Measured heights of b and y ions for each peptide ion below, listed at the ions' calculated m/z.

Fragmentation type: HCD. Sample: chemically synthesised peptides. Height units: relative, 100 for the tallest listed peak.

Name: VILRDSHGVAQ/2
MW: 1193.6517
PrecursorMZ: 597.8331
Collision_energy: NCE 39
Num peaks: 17
147.08 23 y1
213.16 10 b2
218.11 15 y2
411.24 43 b7(2+)
439.75 100 b8(2+)
482.34 3 b4
489.28 11 b9(2+)
524.80 4 b10(2+)
597.37 8 b5
684.40 15 b6
821.46 7 b7
869.42 2 y8
878.48 16 b8
977.55 3 b9
982.51 8 y9
1048.59 2 b10
1095.59 1 y10

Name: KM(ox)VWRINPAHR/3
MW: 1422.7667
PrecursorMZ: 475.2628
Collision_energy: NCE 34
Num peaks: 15
175.12 72 y1
240.64 7 y4(2+)
276.14 4 b2
312.18 5 y2
359.20 3 b5(2+)
383.21 4 y3
432.25 8 y7(2+)
472.76 3 b7(2+)
480.27 22 y4
525.29 33 y8(2+)
556.81 3 b9(2+)
574.83 100 y9(2+)
594.31 8 y5
648.34 91 y10(2+)
707.39 7 y6

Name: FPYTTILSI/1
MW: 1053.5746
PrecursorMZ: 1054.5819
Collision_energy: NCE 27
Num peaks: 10
219.13 8 y2
245.13 15 b2
332.22 12 y3
408.19 22 b3
509.24 36 b4
610.29 57 b5
723.37 100 b6
836.46 67 b7
907.51 7 y8
923.49 21 b8